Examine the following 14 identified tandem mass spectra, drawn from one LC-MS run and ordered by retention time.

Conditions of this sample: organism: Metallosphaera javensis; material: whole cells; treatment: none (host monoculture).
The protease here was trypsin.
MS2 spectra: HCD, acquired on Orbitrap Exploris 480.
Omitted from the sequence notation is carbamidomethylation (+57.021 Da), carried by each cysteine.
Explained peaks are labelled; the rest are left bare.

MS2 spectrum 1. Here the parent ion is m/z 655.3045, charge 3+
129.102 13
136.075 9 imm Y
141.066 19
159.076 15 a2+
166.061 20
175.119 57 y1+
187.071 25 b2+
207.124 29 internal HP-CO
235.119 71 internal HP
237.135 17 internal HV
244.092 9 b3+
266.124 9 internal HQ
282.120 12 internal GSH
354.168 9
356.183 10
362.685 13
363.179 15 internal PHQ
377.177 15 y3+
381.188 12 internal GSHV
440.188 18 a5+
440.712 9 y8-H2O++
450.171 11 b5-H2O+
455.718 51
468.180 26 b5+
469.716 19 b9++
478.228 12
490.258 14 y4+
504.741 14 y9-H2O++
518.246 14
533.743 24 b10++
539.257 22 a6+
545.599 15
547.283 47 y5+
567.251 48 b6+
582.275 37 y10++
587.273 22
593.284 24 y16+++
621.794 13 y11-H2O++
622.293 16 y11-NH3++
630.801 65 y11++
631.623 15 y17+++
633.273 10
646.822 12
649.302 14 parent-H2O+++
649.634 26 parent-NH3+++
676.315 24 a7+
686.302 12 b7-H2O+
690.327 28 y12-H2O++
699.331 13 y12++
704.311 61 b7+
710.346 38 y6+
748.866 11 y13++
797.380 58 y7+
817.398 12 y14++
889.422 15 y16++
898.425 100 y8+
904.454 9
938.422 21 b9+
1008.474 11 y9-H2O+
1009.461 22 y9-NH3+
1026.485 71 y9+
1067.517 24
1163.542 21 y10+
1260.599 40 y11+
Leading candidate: ADGSHVHPHQTSYGISDR (confidence 99%)
Order not fixed by the main ion series: S16-D17

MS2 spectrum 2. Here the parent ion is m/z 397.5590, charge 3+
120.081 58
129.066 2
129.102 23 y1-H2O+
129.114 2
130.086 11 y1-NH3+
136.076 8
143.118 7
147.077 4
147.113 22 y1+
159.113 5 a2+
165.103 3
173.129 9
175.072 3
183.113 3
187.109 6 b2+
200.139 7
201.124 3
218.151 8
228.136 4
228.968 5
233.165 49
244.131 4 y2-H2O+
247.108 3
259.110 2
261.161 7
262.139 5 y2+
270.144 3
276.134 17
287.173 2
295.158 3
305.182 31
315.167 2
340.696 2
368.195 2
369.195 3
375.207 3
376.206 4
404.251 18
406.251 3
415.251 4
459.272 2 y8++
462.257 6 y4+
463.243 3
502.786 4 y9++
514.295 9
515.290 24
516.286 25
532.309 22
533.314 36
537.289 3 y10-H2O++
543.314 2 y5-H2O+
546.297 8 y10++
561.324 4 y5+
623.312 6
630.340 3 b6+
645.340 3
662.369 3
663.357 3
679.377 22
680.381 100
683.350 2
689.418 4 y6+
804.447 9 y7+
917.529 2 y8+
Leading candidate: VSSLDKVSLDK (confidence 90%)
Order not fixed by the main ion series: S8-L9

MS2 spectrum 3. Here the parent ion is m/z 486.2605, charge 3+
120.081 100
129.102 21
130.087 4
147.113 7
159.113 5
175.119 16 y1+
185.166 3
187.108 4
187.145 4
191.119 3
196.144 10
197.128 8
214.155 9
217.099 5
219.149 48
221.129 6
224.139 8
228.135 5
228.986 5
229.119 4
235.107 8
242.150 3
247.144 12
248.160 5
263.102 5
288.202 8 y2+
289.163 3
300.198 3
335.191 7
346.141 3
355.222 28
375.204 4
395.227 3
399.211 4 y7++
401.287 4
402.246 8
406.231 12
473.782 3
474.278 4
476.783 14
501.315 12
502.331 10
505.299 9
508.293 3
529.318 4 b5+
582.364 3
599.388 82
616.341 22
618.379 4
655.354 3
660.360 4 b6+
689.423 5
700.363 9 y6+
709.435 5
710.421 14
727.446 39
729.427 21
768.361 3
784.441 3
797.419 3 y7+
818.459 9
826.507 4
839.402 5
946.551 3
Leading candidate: KGVIMMPPEDALR (confidence 90%)
Order not fixed by the main ion series: K1-M5, P8-A11

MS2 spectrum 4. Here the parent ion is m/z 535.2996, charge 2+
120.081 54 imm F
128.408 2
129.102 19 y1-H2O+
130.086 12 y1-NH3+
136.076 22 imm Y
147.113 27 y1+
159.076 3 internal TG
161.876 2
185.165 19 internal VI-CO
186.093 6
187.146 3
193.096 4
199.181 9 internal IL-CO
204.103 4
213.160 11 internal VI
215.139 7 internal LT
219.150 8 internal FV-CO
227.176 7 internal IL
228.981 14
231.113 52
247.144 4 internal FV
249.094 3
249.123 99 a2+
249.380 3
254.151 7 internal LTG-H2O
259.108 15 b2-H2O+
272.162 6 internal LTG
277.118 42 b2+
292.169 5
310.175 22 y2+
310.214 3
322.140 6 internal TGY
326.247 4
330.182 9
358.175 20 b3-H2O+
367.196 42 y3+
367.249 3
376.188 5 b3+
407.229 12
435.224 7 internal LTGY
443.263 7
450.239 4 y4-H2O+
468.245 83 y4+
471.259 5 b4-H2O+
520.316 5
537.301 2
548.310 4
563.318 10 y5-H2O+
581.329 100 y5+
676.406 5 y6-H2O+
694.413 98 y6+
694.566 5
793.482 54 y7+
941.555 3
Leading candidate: EFVILTGYK (confidence 99%)
Order not fixed by the main ion series: E1-F2

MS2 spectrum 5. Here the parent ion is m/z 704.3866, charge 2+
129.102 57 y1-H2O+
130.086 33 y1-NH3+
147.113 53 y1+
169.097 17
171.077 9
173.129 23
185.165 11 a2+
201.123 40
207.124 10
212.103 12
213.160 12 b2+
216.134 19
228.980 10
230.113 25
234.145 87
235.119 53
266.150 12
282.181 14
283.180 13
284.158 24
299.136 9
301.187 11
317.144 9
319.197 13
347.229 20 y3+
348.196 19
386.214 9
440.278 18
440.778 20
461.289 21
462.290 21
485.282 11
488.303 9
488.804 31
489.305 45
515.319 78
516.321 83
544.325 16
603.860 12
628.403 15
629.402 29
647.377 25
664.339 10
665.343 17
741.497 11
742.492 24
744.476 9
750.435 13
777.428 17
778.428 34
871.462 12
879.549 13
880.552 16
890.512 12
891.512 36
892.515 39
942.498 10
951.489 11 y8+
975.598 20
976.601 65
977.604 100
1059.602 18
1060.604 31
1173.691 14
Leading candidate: LVMLFTNNQSIK (confidence 85%); something unlisted (confidence 15%)
Order not fixed by the main ion series: L1-V2, M3-L4, F5-Q9, S10-I11

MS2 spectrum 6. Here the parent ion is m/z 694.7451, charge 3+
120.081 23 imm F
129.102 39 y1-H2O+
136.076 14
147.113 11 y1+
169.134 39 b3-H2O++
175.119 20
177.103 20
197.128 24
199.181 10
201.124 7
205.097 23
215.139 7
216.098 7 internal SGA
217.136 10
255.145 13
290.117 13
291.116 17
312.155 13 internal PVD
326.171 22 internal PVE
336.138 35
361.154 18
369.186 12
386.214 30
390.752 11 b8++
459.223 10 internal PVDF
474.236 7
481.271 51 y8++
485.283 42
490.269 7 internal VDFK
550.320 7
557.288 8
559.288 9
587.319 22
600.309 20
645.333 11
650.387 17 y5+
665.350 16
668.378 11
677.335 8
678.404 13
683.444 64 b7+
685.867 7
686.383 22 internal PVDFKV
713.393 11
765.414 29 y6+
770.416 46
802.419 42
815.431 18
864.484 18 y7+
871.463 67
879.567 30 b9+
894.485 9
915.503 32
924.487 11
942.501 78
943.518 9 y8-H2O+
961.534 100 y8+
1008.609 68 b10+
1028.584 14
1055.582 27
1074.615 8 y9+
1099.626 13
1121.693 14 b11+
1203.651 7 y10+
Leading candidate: KLLLSGAPVEIPVDFKVEK (confidence 99%)
Order not fixed by the main ion series: K1-A7, F15-E18
Probably co-isolated: TGMALLHTLFER (2+, m/z 694.87): 175.12 [y1+] | 290.12 [b3+] | 361.15 [b4+] | 474.24 [b5+] | 587.32 [b6+] | 802.42 [y6+] | 915.50 [y7+] | 1028.58 [y8+] | 1099.63 [y9+]

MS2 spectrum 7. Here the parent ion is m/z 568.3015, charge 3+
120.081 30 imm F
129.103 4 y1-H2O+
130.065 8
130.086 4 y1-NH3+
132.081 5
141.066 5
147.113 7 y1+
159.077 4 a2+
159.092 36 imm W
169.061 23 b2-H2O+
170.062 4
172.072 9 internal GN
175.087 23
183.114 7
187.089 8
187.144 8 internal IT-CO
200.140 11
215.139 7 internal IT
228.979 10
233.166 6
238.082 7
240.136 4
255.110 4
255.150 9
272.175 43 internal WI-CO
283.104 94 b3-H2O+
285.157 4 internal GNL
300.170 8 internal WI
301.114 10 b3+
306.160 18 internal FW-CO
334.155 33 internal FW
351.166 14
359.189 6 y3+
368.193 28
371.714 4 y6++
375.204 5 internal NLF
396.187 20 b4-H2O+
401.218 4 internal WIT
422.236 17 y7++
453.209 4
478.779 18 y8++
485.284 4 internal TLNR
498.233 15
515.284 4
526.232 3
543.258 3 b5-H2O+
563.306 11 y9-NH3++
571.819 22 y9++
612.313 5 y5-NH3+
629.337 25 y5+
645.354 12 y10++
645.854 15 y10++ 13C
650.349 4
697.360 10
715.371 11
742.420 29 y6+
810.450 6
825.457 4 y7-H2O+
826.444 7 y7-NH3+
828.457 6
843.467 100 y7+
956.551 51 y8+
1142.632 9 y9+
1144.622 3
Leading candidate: EGNLFWITLNRPDK (confidence 99%)
Order not fixed by the main ion series: E1-N3, N10-R11, P12-D13

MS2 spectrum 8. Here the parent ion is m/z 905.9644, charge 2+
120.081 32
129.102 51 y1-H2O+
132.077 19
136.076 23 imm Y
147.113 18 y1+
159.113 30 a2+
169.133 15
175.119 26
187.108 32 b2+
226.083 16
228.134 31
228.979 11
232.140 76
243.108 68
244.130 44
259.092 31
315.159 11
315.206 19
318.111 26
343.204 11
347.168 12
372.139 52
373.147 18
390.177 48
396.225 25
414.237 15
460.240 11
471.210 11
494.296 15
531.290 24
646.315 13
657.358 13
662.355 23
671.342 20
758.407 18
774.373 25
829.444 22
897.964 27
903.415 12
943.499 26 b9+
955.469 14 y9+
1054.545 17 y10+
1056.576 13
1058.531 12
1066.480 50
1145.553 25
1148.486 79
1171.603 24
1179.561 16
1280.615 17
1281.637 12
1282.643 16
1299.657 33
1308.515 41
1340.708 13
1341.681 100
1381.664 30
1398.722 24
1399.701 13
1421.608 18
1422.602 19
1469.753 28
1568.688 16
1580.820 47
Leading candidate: VSSSPWIVSSATLDYAK (confidence 90%)
Order not fixed by the main ion series: V1-S2, S3-I7, S10-A16
Probably co-isolated: NQFLCPGSYMMSYGR (2+, m/z 905.89): 175.12 [y1+] | 232.14 [y2+] | 243.11 [b2+] | 390.18 [b3+] | 1148.49 [y10+] | 1308.52 [y11+] | 1421.61 [y12+]

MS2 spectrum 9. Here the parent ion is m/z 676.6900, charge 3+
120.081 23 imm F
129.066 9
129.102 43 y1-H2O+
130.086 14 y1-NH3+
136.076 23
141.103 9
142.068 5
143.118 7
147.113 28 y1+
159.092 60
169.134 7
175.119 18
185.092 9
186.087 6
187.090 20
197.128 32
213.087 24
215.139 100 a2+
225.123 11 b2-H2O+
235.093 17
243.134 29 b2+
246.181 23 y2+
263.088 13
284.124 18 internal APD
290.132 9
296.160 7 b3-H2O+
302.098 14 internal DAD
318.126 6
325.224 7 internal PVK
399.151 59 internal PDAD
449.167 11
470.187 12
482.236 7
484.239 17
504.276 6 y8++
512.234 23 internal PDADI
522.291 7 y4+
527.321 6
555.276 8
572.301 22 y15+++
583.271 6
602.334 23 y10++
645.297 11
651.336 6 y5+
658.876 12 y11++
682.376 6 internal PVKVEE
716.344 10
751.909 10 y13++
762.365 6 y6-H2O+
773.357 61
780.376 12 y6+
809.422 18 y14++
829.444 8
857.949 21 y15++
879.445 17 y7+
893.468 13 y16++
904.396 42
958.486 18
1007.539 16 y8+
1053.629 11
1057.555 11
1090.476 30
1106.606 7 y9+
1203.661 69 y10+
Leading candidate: EIAPDADIPVKVEEFEVK (confidence 99%)
Order not fixed by the main ion series: E1-I2, A6-D7, F15-E16

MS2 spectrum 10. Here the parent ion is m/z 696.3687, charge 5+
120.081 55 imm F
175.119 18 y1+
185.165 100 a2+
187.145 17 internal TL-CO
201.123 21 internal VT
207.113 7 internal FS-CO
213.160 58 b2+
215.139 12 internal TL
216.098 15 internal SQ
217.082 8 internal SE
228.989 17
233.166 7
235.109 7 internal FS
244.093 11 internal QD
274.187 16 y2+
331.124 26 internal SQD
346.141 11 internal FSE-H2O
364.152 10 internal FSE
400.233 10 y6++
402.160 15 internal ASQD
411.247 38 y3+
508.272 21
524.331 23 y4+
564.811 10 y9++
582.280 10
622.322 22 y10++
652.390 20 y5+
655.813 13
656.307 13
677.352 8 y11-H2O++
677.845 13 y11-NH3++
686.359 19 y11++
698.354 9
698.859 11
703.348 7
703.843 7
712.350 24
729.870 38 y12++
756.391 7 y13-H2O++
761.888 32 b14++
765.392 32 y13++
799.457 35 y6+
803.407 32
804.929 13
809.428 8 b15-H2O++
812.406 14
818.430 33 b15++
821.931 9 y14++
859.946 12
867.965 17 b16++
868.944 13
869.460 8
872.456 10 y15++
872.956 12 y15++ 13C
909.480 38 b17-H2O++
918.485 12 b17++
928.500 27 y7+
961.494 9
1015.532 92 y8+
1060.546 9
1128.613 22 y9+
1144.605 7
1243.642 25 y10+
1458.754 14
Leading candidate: VLFSEVSPRPHDTGLVTLASQDISEFQIHVR (confidence 99%)
Order not fixed by the main ion series: V1-L2, F3-G14

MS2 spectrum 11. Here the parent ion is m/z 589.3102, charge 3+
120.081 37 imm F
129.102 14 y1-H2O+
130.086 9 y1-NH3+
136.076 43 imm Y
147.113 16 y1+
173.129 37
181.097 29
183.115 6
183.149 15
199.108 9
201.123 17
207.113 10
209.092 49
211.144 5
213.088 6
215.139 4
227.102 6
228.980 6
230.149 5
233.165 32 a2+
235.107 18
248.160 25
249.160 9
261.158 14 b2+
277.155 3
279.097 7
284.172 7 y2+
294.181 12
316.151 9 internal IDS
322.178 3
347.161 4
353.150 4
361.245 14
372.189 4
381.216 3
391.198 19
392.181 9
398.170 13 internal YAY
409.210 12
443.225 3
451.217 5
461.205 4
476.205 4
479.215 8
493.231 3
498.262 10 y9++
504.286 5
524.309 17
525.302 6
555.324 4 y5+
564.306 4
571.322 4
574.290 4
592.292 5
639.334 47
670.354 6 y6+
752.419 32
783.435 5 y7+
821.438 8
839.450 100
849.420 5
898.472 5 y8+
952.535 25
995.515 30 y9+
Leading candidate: FIYAYIPDIDSLAHK (confidence 99%)
Order not fixed by the main ion series: F1-I2, Y3-I6, S11-A13

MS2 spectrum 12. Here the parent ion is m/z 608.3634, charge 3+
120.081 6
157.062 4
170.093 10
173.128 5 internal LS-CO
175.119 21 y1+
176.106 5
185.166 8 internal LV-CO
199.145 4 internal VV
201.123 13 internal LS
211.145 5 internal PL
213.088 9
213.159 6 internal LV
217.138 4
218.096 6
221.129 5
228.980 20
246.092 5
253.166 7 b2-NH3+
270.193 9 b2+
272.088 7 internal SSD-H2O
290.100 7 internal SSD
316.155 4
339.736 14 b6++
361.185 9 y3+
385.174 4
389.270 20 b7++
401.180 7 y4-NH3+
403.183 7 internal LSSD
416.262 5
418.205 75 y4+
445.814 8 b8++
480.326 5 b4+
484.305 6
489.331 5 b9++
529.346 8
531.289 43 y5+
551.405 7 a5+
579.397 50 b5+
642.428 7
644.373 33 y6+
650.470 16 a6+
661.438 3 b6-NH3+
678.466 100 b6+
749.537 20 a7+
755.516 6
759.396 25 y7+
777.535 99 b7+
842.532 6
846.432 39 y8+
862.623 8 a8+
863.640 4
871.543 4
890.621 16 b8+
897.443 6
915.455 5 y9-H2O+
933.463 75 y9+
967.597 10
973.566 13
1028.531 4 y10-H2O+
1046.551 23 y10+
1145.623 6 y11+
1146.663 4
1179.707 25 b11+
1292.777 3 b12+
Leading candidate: LRPLVVVLSSDLLGGER (confidence 99%)
Order not fixed by the main ion series: L1-R2, P3-L4, G15-E16

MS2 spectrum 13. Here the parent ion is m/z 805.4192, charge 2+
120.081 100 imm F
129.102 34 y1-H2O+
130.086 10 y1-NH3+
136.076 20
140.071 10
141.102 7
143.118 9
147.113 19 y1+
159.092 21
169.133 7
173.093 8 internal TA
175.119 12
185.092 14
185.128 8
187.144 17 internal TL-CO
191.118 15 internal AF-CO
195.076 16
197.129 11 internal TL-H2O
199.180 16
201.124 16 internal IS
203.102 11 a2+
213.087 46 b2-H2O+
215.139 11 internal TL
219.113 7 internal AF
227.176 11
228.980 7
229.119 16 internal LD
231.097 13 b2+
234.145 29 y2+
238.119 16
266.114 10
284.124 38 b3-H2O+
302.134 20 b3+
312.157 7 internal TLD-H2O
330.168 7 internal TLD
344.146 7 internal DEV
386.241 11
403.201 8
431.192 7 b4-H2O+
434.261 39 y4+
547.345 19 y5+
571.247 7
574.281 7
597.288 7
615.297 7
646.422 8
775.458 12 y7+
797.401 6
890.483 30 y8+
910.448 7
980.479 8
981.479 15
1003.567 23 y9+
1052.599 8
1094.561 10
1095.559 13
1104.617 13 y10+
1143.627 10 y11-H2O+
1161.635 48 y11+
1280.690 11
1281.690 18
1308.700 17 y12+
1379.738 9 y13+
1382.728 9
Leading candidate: ETAFGTLDEVISISK (confidence 99%)
Order not fixed by the main ion series: E1-T2, E9-V10, S12-I13

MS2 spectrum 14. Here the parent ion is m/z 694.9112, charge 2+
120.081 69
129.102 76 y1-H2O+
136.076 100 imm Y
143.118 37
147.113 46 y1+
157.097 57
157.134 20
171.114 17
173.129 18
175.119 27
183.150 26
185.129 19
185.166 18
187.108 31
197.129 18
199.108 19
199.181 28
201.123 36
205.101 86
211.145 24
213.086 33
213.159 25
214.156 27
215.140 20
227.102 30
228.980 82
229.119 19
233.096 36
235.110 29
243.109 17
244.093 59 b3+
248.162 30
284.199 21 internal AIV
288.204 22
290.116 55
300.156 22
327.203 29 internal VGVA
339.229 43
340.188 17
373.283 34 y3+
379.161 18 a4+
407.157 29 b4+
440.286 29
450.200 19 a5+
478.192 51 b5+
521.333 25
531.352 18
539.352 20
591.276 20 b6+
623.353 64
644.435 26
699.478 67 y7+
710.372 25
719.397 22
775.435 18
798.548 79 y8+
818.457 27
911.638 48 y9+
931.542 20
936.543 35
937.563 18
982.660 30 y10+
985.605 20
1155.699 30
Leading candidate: AGDYAIVGVAVLLK (confidence 99%)
Order not fixed by the main ion series: A1-D3, G8-V11
Probably co-isolated: TMGLNQVIVAITK (2+, m/z 694.40): 233.10 [b2+] | 248.16 [y2+] | 290.12 [b3+] | 531.35 [y5+] | 644.44 [y6+] | 985.61 [y9+]